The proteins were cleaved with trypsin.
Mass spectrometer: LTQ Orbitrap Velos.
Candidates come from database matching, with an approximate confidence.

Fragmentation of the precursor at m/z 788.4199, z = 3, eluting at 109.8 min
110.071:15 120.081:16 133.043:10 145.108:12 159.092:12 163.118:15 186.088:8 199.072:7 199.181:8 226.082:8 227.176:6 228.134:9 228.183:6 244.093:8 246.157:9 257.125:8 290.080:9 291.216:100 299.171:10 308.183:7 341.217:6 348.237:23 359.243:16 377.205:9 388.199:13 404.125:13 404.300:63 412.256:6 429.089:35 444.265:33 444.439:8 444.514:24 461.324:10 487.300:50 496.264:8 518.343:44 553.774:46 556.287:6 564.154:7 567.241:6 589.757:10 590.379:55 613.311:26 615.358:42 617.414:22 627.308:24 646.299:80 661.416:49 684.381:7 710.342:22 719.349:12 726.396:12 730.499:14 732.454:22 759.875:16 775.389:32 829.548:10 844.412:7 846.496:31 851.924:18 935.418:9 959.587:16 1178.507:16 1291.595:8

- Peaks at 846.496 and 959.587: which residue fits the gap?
  They sit 113.091 apart, and that matches leucine or isoleucine (L/I) (residue mass 113.084).

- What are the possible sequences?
  [+144.1021]-TIQQC[+57.0215]C[+57.0215]ENILLNAAWLK[+144.1021]
P(correct): 0.99
Alternatives: none found

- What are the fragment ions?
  [(133.043, "Imm-C(cam)"), (159.092, "Imm-W"), (186.088, "internal NA"), (199.181, "internal IL-CO"), (226.082, "internal EN-H2O"), (227.176, "internal IL"), (228.134, "internal NI"), (244.093, "internal EN"), (246.157, "b1"), (257.125, "internal QQ"), (290.080, "internal C[+57.0215]E"), (291.216, "y1"), (299.171, "internal LNA"), (341.217, "internal NIL"), (359.243, "b2"), (404.125, "internal C[+57.0215]EN"), (404.300, "y2"), (412.256, "internal LLNA"), (487.300, "b3"), (564.154, "internal C[+57.0215]C[+57.0215]EN"), (590.379, "y3"), (615.358, "b4"), (661.416, "y4"), (732.454, "y5"), (775.389, "b5"), (846.496, "y6"), (935.418, "b6"), (959.587, "y7"), (1178.507, "b8"), (1291.595, "b9")]

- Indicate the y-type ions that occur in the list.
  y1, y2, y3, y4, y5, y6 and y7.

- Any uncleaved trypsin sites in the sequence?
  None were missed.